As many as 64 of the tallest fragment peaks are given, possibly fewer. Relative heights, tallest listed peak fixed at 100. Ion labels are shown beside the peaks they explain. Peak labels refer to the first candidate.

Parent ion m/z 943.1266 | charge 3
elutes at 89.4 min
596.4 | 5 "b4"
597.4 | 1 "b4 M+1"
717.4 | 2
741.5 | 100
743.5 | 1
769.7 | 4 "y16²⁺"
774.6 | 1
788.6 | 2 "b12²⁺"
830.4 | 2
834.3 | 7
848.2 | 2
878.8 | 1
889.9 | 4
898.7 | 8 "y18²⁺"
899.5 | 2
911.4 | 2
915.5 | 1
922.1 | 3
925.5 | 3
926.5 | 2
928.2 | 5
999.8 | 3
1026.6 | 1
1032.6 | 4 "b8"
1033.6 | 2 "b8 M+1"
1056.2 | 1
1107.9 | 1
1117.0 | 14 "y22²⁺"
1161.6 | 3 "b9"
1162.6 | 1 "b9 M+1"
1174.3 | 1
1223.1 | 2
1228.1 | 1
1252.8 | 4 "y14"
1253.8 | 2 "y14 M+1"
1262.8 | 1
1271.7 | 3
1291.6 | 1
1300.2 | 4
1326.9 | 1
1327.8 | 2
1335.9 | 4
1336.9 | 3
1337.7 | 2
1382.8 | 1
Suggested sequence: (tmt)-GPPDFSSDEEREPT(fo)PVLGSGAAAAGR [highly likely, 85%]
Modified residues: a TMT 6/10/11-plex tag on the N-terminus and formylation on T14
Calculated mass: 2826.3623 Da
Mass error: -1.5 ppm
Cleavages seen: 5 of 25
Measured neutral mass: 2826.358 Da

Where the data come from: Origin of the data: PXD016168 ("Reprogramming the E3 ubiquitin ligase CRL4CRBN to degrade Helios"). The sample was prepared from Homo sapiens. Sample details: run type: fraction series; strain: Jurkat; material: cells; health: T-cell acute lymphoblastic leukemia cell line; time: 4 hours; tmt channels: vehicle (DMSO) x3, ALV1 1 µM, ALV2 1 µM; fraction: 22. Proteolysis: trypsin. Fragmentation was carried out by CID, with Orbitrap Fusion Lumos as the instrument. Fragment m/z values are accurate only to about 0.5.